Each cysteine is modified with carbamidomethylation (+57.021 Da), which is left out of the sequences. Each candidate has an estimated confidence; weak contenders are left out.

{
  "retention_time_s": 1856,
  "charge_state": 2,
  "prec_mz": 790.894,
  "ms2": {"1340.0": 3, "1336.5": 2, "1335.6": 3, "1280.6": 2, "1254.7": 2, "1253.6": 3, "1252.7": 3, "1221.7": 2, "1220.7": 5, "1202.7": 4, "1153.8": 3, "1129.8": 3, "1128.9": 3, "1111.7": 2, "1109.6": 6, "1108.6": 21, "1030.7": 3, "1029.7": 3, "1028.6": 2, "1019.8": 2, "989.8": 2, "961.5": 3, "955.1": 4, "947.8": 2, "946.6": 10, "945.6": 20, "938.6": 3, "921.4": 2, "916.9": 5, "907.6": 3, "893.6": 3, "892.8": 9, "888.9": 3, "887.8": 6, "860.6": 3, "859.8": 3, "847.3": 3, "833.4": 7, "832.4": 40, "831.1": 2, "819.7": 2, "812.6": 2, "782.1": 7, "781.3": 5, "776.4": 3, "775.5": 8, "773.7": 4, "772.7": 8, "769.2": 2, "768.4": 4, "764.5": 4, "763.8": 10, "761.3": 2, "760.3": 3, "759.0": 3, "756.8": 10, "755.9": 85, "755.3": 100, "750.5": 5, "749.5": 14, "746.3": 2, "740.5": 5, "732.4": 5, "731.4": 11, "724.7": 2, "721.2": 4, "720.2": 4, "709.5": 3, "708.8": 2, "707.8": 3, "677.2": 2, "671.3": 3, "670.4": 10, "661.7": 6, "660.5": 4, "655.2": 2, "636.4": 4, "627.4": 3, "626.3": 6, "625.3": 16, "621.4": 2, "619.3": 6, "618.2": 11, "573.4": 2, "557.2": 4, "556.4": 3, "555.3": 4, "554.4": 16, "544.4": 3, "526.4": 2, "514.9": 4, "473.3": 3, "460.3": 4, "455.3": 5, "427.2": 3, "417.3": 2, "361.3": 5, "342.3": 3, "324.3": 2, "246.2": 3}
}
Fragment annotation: [(246.2, "y2 +AR"), (361.3, "y3 +D"), (460.3, "y4 +V"), (573.4, "y5 +L"), (660.5, "y6 +S"), (775.5, "y7 +D"), (832.4, "y8 +G"), (945.6, "y9 +I"), (1108.6, "y10 +Y"), (473.3, "b4"), (636.4, "b5 +Y"), (749.5, "b6 +I"), (921.4, "b8 +GD"), (1220.7, "b11 +SLV"), (1335.6, "b12 +D"), (342.3, "b3-H2O"), (455.3, "b4-H2O"), (731.4, "b6-H2O"), (1202.7, "b11-H2O"), (750.5, "b6+i"), (776.4, "y7+i"), (833.4, "y8+i"), (946.6, "y9+i"), (1109.6, "y10+i"), (1336.5, "b12+i")]
Candidate: EETLYIGDSLVDAR
Chance of being right: 99%
Alternative assignments: -
Matched intensity: 29%
Cleavages seen: 9 of 13
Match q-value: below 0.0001
Observed mass: 1579.773 Da
Order not shown by the fragments: E1-L4, A13-R14

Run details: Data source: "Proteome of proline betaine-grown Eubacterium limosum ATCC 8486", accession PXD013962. The origin of the sample is Eubacterium limosum. The sample: strain: ATCC 8486; material: cells; medium: defined medium with 50 mM proline betaine; treatment: growth substrate proline betaine. The protease here was trypsin. The spectra were recorded on Orbitrap Fusion. The fragment scans are low resolution (about ±0.5 m/z).